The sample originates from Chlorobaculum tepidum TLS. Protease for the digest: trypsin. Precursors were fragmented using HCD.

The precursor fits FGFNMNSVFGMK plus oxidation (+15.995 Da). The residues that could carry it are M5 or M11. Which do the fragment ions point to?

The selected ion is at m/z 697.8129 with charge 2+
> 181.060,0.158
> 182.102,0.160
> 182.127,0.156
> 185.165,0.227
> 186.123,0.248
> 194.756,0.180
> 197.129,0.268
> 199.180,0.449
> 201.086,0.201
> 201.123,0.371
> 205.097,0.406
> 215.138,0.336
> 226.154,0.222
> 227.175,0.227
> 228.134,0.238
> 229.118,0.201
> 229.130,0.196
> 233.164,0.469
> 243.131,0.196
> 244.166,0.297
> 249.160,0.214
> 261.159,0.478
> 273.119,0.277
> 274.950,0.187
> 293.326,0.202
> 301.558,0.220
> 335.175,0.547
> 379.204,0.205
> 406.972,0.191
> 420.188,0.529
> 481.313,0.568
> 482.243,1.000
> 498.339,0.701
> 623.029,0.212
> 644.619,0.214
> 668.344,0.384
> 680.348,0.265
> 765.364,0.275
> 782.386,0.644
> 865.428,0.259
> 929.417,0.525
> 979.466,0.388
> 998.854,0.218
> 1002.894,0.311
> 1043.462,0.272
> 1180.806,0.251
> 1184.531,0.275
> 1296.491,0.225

Checked against y3 at 335.175, y4 at 482.243 and y7 at 782.386: M5 fits, no fit for M11. M5 bears the modification, and the peptide is FGFNM[+15.9949]NSVFGMK.

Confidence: confident
Labelled peaks: y4 at 482.24, y7 at 782.39, y3 at 335.18, y8 at 929.42, b2 at 205.10, y9-CH4SO at 979.47, y6 at 668.34, y7-NH3 at 765.36, y9 at 1043.46, y8-CH4SO at 865.43